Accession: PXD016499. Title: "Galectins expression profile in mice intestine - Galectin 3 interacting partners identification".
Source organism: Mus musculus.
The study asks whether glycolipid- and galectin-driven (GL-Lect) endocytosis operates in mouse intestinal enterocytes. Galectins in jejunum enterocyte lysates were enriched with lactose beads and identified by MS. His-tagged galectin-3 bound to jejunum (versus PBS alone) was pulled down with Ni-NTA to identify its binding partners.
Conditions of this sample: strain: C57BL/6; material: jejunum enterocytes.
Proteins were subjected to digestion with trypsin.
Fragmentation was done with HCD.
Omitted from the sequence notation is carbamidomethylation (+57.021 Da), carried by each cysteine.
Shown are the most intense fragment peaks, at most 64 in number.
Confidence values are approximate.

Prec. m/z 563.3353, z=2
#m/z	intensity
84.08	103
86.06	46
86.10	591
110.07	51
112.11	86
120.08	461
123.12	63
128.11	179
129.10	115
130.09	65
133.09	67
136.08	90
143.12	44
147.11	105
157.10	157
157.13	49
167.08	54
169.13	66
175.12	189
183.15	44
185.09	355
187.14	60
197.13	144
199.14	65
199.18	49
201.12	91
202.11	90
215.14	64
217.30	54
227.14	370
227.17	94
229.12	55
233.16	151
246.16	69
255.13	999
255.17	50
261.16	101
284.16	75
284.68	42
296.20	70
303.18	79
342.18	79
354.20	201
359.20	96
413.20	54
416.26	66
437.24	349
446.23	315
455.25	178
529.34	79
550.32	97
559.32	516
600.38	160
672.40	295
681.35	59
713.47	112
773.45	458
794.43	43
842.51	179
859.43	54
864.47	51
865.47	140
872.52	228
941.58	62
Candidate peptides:
1) (+42.01)-AAVELALLGAR (0.80)
Measured neutral mass: 1124.656 Da
Ion assignments:
86.06 a1
86.10 L/I immonium
157.10 a2
167.08 b2-H2O
175.12 y1
185.09 b2
246.16 y2
284.16 b3
303.18 y3
413.20 b4
416.26 y4
529.34 y5
600.38 y6
713.47 y7
842.51 y8
941.58 y9